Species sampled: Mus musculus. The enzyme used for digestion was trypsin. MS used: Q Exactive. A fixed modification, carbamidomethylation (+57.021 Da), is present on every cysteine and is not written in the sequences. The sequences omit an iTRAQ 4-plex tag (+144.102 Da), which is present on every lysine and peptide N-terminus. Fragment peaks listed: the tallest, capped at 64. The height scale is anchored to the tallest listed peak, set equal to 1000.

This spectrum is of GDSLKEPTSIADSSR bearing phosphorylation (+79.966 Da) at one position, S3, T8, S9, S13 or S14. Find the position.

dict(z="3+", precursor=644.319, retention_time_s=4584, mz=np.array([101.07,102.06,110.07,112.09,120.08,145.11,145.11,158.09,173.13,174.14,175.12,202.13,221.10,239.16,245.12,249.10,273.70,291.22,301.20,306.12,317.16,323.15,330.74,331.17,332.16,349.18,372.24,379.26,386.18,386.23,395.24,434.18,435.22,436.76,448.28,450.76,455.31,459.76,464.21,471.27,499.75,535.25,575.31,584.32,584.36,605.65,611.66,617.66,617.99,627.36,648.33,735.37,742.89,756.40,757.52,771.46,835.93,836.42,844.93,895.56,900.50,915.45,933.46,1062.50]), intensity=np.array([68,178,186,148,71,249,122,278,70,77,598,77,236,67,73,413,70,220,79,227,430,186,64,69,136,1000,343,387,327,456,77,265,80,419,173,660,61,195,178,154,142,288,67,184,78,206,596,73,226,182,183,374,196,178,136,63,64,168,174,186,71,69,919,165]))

Answer: S3 (GDS[Phospho]LKEPTSIADSSR). S3 fits y8 at 836.42, y9 at 933.46 and y10 at 1062.50; the alternative, T8, fails to. The fragment evidence, y7 at 735.37, y8 at 836.42 and y9 at 933.46, agrees with S3 but not with S9. Compatible with y3 at 349.18, y7 at 735.37 and y9 at 933.46: S3. Not compatible: S13.

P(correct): 0.99
Identified fragments: immonium E = 102.06, immonium R-NH3 = 112.09, whole tag = 145.11, y1-NH3 = 158.09, a1 = 174.14, y1 = 175.12, b1 = 202.13, y2-NH3 = 245.12, b2 = 317.16, y3-H2O = 331.17, y3-NH3 = 332.16, y3 = 349.18, b3-H3PO4 = 386.18, b5-H3PO4++ = 386.23, b5++ = 435.22, b6-H3PO4++ = 450.76, y4 = 464.21, b6++ = 499.75, y5 = 535.25, prec-H3PO4+++ = 611.66, y6 = 648.33, y7 = 735.37, b12-H3PO4++ = 742.89, b5-H3PO4 = 771.46, y8 = 836.42, b6-H3PO4 = 900.50, y9-H2O = 915.45, y9 = 933.46, y10 = 1062.50